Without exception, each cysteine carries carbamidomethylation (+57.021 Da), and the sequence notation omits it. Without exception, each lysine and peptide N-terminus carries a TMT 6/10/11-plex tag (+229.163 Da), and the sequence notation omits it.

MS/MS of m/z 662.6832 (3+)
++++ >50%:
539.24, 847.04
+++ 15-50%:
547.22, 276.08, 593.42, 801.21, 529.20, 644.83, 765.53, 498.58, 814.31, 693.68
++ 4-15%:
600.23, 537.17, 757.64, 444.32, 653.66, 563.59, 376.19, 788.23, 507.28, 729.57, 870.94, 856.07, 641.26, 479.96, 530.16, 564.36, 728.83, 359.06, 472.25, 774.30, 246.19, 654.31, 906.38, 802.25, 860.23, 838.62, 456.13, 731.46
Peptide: LNLAFVANLFNTYPC (confidence 90%)
Modifications: only the fixed ones; Theoretical neutral mass: 1985.0284 Da; Mass error: -0.3 ppm; Share of listed intensity explained: 39%; Cleavages seen: 9 of 14; Source protein: Plastin-1 (PLS1, Q14651); Residues the ladder does not order: L1-A4, N11-T12, P14-C15
Assignments:
ion	m/z
y2	276.08
b6++	444.32
b7++	479.96
b8++	537.17
b9++	593.42
b4	641.26
y5	654.31
b12-H2O++	765.53
b12++	774.30
b5	788.23
y6	801.21
y6 M+1	802.25
b13-H2O++	847.04
b13++	856.07

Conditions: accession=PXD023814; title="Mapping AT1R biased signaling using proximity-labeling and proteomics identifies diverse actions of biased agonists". The sample was prepared from Homo sapiens. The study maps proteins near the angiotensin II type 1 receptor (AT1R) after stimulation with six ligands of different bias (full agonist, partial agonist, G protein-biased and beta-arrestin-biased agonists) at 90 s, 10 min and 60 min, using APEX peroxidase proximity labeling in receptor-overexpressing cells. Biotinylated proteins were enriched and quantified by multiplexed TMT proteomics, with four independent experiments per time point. Proteins were proteolysed with trypsin. Acquired with CID fragmentation. Fragment masses are of low resolution, good to about 0.5 m/z.